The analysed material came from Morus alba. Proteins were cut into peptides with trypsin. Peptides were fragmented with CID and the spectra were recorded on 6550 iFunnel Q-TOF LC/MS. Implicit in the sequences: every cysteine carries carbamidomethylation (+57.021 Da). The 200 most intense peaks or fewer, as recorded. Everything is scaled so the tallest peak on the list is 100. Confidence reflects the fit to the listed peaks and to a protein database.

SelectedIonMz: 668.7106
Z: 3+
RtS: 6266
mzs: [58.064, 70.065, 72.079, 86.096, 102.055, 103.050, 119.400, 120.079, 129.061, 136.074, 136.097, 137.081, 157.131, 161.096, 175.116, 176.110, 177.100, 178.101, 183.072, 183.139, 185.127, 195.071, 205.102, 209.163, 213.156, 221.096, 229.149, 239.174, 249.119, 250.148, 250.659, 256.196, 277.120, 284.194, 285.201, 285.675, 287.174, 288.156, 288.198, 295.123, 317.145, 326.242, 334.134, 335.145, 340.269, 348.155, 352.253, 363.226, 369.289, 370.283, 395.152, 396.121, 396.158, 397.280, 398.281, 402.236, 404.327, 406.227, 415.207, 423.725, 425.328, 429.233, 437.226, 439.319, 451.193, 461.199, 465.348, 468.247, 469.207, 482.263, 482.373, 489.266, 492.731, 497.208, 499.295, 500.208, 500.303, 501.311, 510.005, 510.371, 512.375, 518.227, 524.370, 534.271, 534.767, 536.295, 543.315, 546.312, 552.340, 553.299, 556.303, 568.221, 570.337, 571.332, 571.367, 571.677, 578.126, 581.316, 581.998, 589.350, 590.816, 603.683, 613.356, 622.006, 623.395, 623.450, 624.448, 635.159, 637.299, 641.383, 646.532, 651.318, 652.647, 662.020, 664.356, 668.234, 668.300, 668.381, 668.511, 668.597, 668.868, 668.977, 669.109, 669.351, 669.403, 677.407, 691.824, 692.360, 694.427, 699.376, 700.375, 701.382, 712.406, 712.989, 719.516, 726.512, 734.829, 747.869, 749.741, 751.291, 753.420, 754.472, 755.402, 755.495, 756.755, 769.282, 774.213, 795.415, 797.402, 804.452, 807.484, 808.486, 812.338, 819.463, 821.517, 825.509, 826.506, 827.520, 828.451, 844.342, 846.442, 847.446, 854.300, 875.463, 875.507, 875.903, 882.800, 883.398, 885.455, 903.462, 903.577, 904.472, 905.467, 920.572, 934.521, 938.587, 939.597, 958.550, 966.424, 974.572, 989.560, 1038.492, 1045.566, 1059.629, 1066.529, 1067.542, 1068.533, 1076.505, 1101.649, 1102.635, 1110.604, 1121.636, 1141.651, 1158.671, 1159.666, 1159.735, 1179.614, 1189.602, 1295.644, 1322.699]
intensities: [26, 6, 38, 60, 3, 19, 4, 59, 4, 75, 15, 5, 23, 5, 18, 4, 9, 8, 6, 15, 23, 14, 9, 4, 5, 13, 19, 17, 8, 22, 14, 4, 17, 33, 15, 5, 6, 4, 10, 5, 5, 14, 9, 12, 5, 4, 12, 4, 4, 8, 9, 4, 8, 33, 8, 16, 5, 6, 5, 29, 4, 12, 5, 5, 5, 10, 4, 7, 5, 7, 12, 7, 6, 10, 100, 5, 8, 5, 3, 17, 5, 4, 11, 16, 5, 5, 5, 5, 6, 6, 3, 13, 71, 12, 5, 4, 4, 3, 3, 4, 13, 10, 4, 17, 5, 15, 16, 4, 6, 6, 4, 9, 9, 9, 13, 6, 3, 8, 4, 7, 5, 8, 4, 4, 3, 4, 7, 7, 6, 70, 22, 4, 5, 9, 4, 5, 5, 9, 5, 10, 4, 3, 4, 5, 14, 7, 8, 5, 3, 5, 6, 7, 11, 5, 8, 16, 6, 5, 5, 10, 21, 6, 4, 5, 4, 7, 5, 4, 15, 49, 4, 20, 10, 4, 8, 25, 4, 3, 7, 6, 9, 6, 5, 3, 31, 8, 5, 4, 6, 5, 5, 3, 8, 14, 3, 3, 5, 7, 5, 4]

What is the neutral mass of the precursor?
Multiplying (m/z − 1.00728) by 3 gives a neutral mass of 2003.110 Da.

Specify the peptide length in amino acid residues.
18 residues long.

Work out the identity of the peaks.
70.065 imm. P
72.079 imm. V
86.096 imm. L/I
102.055 imm. E
120.079 imm. F
136.074 imm. Y
157.131 a2
175.116 y1
185.127 b2
213.156 int VL
250.148 y4++
256.196 a3
284.194 b3
285.675 y5++
288.198 y2
326.242 int VLL
348.155 int FEA
397.280 b4
398.281 b4 isotope
402.236 y3
415.207 y7-NH3++
423.725 y7++
429.233 int LISD
482.263 y4-NH3
499.295 y4
500.303 y4 isotope
501.311 y4 2nd isotope
510.371 b5
553.299 y5-NH3
570.337 y5
623.450 b6
699.376 y6
700.375 y6 isotope
701.382 y6 2nd isotope
747.869 y13++
795.415 y14-H2O++
807.484 b8-H2O
825.509 b8
826.506 b8 isotope
846.442 y7
847.446 y7 isotope
885.455 y8-H2O
903.462 y8
904.472 y8 isotope
920.572 b9-H2O
938.587 b9
939.597 b9 isotope
1066.529 y9
1067.542 y9 isotope
1101.649 b10
1158.671 b11
1159.666 b11 isotope
1179.614 y10

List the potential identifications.
LAVLLISDIYGFEAPNLR (99%)

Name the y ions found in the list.
y1, y2, y3, y4, y5, y6, y7, y8, y9, y10 and y13.

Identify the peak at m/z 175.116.
The identity of the m/z 175.116 peak is y1: the last residue (R), charge 1+.

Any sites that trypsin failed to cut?
No missed cleavages.

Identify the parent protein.
Dienelactone hydrolase domain-containing protein (L484_010045, W9SA73, Morus notabilis), residues 40 to 57.